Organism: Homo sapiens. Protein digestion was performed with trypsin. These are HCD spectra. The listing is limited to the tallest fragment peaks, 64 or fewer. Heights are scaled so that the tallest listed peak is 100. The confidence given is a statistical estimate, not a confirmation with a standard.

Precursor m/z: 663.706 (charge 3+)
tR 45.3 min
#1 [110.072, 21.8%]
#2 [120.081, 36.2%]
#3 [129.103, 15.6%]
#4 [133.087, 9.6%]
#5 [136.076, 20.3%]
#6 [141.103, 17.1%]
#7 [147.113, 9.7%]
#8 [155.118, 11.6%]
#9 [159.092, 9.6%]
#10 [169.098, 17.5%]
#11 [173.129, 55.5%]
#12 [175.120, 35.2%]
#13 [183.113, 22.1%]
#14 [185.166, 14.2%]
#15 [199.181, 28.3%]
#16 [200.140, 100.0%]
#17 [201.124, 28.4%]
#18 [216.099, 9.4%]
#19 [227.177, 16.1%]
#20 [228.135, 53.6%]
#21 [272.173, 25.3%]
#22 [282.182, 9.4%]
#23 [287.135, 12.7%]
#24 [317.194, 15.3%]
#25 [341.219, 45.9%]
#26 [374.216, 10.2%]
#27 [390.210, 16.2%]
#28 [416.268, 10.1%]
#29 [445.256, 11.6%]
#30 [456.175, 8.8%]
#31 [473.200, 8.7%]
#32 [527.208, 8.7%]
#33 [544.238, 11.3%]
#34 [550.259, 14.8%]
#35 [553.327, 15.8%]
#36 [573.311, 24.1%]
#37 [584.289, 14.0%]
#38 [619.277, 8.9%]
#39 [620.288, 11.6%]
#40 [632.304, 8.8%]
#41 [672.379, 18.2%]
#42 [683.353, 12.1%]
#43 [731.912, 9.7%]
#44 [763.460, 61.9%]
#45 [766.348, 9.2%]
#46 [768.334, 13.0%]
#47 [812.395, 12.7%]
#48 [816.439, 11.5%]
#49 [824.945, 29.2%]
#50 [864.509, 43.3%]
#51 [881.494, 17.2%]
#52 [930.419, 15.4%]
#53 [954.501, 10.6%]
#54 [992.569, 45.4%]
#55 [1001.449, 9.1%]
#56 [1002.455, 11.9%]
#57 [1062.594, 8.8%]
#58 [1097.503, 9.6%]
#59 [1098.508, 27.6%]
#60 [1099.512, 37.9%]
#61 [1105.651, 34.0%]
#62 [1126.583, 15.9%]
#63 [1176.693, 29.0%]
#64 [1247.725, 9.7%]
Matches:
- NLIN(+0.98)ATNAALQTPLHVAAR (prob. 0.90)
- NLINATN(+0.98)AALQTPLHVAAR (prob. 0.05)
Too few site-determining ions to place the modification firmly.
Formula: C86H145N27O27 | Share of listed intensity explained: 51% | Bond coverage: 13 of 18 | Source protein: Serine/threonine-protein phosphatase 6 regulatory ankyrin repeat subunit A (ANKRD28, O15084) | Residues the ladder does not order: N1-L2, N4-A5, T6-N7, P13-L14
Peak annotations (best match):
Imm-H	110.07
y1	175.12
int. LI-CO	199.18
a2	200.14
int. TN	216.10
int. LI	227.18
b2	228.14
int. ATN	287.14
y3	317.19
b3	341.22
y4	416.27
y5	553.33
y13-H2O²⁺	672.38
y14²⁺	731.91
y7	763.46
y16-NH3²⁺	816.44
y16²⁺	824.95
y8	864.51
y17²⁺	881.49
y9	992.57
y10	1105.65
y11	1176.69
y12	1247.73